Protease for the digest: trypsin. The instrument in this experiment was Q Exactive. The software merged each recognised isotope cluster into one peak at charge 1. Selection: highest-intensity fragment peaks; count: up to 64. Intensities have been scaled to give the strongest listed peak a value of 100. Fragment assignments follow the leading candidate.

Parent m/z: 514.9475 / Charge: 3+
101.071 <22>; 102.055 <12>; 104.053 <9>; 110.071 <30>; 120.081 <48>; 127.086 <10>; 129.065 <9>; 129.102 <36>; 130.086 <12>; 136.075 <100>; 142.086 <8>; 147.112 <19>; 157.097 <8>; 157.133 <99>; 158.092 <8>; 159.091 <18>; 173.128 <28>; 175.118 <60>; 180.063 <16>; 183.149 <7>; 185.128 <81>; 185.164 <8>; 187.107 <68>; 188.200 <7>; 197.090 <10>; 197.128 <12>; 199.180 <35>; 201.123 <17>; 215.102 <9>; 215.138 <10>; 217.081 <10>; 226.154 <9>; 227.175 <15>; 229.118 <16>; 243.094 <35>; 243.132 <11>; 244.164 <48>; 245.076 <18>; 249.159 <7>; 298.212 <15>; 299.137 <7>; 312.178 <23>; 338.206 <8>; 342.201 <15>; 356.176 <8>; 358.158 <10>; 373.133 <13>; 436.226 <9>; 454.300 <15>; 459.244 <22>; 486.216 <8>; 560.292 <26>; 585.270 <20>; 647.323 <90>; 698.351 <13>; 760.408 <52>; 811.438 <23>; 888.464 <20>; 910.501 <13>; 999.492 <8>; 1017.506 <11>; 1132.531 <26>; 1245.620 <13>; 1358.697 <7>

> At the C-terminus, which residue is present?
R, that is, arginine.

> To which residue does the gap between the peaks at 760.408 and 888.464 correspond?
gap=128.056; residue=glutamine (Q); residue mass=128.059

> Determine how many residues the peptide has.
It contains 13 residues.

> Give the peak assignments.
101.07 = Imm-Q | 102.06 = Imm-E | 110.07 = Imm-H | 120.08 = Imm-F | 157.13 = a2 | 158.09 = y1-NH3 | 173.13 = int. LS-CO | 175.12 = y1 | 185.13 = b2 | 199.18 = int. LL-CO | 201.12 = int. LS | 217.08 = int. DE-CO | 227.18 = int. LL | 229.12 = int. LD | 245.08 = int. DE | 298.21 = b3 | 312.18 = y2 | 342.20 = int. LLD | 358.16 = int. LDE | 373.13 = int. DEQ | 436.23 = y7-NH3++ | 459.24 = y3 | 486.22 = int. LDEQ | 560.29 = y4 | 647.32 = y5 | 760.41 = y6 | 888.46 = y7 | 999.49 = y8-H2O | 1017.51 = y8 | 1132.53 = y9 | 1245.62 = y10 | 1358.70 = y11

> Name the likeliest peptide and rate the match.
LALLDEQLSTFHR (99%)